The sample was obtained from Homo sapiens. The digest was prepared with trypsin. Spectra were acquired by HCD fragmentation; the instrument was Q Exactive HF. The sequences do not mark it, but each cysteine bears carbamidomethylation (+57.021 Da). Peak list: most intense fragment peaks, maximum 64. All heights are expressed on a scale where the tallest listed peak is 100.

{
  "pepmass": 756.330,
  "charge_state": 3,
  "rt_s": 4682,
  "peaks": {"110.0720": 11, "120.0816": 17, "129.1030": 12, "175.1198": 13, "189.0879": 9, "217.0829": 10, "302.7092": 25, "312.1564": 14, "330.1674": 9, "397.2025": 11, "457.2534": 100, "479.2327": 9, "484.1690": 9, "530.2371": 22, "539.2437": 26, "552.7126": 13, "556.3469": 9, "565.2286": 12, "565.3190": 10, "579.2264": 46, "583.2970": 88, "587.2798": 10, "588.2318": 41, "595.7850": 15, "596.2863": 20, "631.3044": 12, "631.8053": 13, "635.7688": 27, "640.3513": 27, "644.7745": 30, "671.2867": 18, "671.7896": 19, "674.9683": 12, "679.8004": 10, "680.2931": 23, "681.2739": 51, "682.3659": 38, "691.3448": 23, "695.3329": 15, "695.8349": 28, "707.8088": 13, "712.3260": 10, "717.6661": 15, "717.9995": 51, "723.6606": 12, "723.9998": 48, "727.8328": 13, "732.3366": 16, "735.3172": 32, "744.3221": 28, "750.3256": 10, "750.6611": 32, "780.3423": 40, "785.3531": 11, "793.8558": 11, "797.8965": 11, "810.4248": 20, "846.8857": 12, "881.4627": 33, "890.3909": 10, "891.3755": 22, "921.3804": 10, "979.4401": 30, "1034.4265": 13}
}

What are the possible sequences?
ESLFHS(ph)EHGALAQVGS(ph)PGAGR
Confidence: 99%

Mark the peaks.
175.1198 = y1; 457.2534 = y5; 681.2739 = y7; 780.3423 = y8; 979.4401 = y10; 217.0829 = b2; 330.1674 = b3; 552.7126 = b9 2+; 588.2318 = b10 2+; 644.7745 = b11 2+; 680.2931 = b12 2+; 744.3221 = b13 2+; 793.8558 = b14 2+; 583.2970 = y7-H3PO4; 682.3659 = y8-H3PO4; 810.4248 = y9-H3PO4; 890.3909 = y9-H2O; 891.3755 = y9-NH3; 881.4627 = y10-H3PO4; 846.8857 = y17-H3PO4 2+; 312.1564 = b3-H2O; 596.2863 = b5-H2O; 539.2437 = b10-H3PO4 2+; 579.2264 = b10-H2O 2+; 595.7850 = b11-H3PO4 2+; 635.7688 = b11-H2O 2+; 631.3044 = b12-H3PO4 2+; 671.2867 = b12-H2O 2+; 695.3329 = b13-H3PO4 2+; 735.3172 = b13-H2O 2+; 189.0879 = a2; 750.3256 = prec-H2O 3+; 750.6611 = prec-NH3 3+; 110.0720 = imm(H); 120.0816 = imm(F); 631.8053 = b12-H3PO4 2+ isotope; 671.7896 = b12-H2O 2+ isotope

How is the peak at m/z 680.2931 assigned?
The peak at m/z 680.2931 belongs to b12 2+, i.e. the first 12 residues (ESLFHSEHGALA), charge 2+.